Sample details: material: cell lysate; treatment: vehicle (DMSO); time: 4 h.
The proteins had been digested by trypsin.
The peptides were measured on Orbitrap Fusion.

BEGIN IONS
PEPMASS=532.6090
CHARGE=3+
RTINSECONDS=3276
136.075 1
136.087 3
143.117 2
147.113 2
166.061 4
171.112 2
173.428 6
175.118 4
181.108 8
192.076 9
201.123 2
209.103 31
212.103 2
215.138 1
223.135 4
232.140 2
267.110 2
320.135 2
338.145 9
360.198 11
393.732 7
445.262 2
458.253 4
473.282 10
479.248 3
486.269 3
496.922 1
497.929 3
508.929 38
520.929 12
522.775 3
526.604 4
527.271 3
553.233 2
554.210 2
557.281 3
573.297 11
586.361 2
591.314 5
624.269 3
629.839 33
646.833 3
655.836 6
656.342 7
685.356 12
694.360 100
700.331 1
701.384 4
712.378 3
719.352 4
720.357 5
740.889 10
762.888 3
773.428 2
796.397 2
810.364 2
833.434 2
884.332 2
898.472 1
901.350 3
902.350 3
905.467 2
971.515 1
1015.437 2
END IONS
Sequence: AHELTEEIVENRR
Confidence: almost certain
Runners-up: none
Calculated mass: 1594.8063 Da; Precursor mass error: -0.7 ppm; Matched intensity: 66%; Backbone bonds with an ion: 9 of 12; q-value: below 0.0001; Measured neutral mass: 1594.805 Da
Marked peaks:
mz,ion
175.12,y1
445.26,y3
223.14,y3 2+
393.73,y6 2+
458.25,y7 2+
522.78,y8 2+
573.30,y9 2+
629.84,y10 2+
694.36,y11 2+
762.89,y12 2+
508.93,y12 3+
209.10,b2
338.15,b3
810.36,b7
557.28,y4-NH3
656.34,y5-NH3
898.47,y7-NH3
685.36,y11-H2O 2+
320.14,b3-H2O
181.11,a2
526.60,p-H2O 3+
215.14,int. LT
267.11,int. HE